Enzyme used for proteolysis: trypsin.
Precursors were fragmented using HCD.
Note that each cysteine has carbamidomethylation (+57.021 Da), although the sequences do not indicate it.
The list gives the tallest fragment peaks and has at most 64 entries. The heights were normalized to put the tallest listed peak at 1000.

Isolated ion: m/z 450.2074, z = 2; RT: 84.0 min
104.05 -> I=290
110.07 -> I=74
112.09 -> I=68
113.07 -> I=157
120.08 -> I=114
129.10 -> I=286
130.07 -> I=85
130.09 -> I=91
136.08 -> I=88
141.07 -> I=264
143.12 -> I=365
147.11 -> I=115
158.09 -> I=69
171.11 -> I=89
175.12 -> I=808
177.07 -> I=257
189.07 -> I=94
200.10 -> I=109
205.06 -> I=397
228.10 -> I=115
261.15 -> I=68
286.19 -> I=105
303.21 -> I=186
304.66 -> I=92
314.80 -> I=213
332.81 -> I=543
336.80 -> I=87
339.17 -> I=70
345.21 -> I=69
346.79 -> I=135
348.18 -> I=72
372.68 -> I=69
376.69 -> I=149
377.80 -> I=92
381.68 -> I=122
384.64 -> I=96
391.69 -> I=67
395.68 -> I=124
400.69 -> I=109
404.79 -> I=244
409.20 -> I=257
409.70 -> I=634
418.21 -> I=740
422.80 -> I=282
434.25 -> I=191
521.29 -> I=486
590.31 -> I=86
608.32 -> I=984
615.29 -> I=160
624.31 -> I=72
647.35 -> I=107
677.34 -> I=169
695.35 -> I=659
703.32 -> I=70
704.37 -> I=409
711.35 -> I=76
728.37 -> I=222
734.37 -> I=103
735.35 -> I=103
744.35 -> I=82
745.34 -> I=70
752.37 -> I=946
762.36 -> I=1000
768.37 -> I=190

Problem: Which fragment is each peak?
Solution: 175.12 [y1 +R]; 303.21 [y2 +K]; 434.25 [y3 +M]; 521.29 [y4 +S]; 261.15 [y4²⁺]; 608.32 [y5 +S]; 304.66 [y5²⁺]; 695.35 [y6 +S]; 348.18 [y6²⁺]; 752.37 [y7 +G]; 376.69 [y7²⁺]; 205.06 [b2 +M[Oxidation]G]; 158.09 [y1-NH3]; 286.19 [y2-NH3]; 590.31 [y5-H2O]; 677.34 [y6-H2O]; 339.17 [y6-H2O²⁺]; 734.37 [y7-H2O]; 735.35 [y7-NH3]; 141.07 [b2-CH4SO]; 228.10 [b3-CH4SO]; 177.07 [a2]; 418.21 [prec-CH4SO²⁺]; 104.05 [Imm-M]; 112.09 [Imm-R-NH3]

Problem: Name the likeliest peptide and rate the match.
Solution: M[Oxidation]GSSSMKR
Reliability: 99%

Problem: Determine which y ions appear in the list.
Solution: y1, y2, y3, y4, y5, y6 and y7.